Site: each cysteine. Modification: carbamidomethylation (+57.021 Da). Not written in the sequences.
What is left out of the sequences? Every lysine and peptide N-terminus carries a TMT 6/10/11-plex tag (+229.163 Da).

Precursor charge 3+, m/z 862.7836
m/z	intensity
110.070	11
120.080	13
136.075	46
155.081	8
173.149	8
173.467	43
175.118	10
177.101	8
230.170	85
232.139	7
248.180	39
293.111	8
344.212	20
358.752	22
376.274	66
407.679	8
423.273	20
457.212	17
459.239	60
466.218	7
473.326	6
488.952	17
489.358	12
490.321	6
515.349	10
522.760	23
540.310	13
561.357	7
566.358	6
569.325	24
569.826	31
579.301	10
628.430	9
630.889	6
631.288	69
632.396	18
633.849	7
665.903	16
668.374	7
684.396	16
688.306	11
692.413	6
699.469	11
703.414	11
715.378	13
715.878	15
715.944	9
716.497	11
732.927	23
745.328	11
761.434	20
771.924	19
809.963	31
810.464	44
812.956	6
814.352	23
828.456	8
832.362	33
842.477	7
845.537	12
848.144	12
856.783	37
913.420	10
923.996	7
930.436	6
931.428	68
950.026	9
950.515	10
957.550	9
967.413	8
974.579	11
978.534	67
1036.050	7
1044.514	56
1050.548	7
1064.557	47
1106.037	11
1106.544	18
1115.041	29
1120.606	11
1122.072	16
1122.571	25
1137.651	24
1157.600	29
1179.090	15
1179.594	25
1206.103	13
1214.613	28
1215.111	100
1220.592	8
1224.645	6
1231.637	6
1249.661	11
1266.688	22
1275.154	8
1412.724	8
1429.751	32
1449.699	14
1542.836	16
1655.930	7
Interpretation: NN[Deamidated]GDGGSVILYEYEEALRK
Confidence: almost certain, 99%
Other possibilities: nothing close
Modified residues: deamidation on N2; Chemical formula: C108[13C]8H182N26[15N]2O38; Error: -3.4 ppm; Bond coverage: 16 of 18; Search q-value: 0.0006; Measured neutral mass: 2585.329 Da; Residues whose order the peaks leave open: A16-R18
Interpreted peaks:
136.08 → Imm-Y
230.17 → intact tag
293.11 → internal YE
344.21 → b1
358.75 → y4^2
376.27 → y1
423.27 → y5^2
459.24 → b2
515.35 → y2-NH3
569.33 → y7^2
569.83 → y7^2 M+1
628.43 → y3-NH3
631.29 → b4
633.85 → y8^2
688.31 → b5
699.47 → y4-NH3
715.38 → y9^2
715.88 → y9^2 M+1
716.50 → y4
745.33 → b6
771.92 → y10^2
814.35 → b7-H2O
828.46 → y11^2
832.36 → b7
845.54 → y5
856.78 → prec-H2O^3
913.42 → b8-H2O
931.43 → b8
950.03 → y14^2
957.55 → y6-NH3
974.58 → y6
978.53 → y15^2
1036.05 → y16^2
1044.51 → b9
1064.56 → y17^2
1106.04 → b18^2
1106.54 → b18^2 M+1
1120.61 → y7-NH3
1122.07 → y18^2
1122.57 → y18^2 M+1
1137.65 → y7
1157.60 → b10
1249.66 → y8-NH3
1266.69 → y8
1412.72 → y9-NH3
1429.75 → y9
1449.70 → b12
1542.84 → y10
1655.93 → y11

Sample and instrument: Organism of origin: Thermochaetoides thermophila. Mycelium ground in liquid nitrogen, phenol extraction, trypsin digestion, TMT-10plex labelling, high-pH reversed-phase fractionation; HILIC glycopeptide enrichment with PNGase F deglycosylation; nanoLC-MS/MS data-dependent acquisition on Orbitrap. Conditions of this sample: strain: CGMCC 3.17990; material: mycelium; medium: CCM medium; time: 3 days growth; temperature: 30, 50 and 55 °C mixed in one TMT set; fraction: 9. The protease used was trypsin. Spectra from Q Exactive Plus, fragmentation method HCD.